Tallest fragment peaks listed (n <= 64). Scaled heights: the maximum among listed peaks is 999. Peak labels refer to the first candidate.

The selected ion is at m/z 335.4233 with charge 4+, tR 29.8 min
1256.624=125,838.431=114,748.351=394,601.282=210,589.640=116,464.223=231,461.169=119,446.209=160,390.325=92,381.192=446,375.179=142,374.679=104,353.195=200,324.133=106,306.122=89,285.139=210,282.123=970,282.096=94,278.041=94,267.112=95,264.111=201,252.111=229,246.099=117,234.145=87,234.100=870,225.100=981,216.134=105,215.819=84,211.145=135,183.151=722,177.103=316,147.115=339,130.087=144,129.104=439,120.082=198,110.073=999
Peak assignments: {"110.073": "H immonium", "120.082": "F immonium", "129.104": "y1-H2O", "130.087": "y1-NH3", "147.115": "y1", "183.151": "int. PI-CO", "211.145": "int. PI", "225.100": "b2", "264.111": "b3-H2O", "267.112": "int. HE", "282.123": "b3", "285.139": "int. FH", "306.122": "int. HEG-H2O", "324.133": "int. HEG", "353.195": "y9+++", "374.679": "y6++", "381.192": "b4", "446.209": "y4-H2O", "464.223": "y4", "601.282": "y5", "748.351": "y6"}
Best hit: HSGVPIFHEGMK
Probability: 0.99
Formula: C60H91N17O16S; Error: +6.7 ppm; Intensity explained: 73%; Protein match: Cysteine and histidine-rich domain-containing protein 1 (CHORDC1, Q9UHD1); Taxon: Homo sapiens; Measured neutral mass: 1337.664 Da; Residues whose order the peaks leave open: H1-S2, P5-I6, E9-M11

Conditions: Taxonomy: Homo sapiens. For these spectra the fragmentation method was HCD.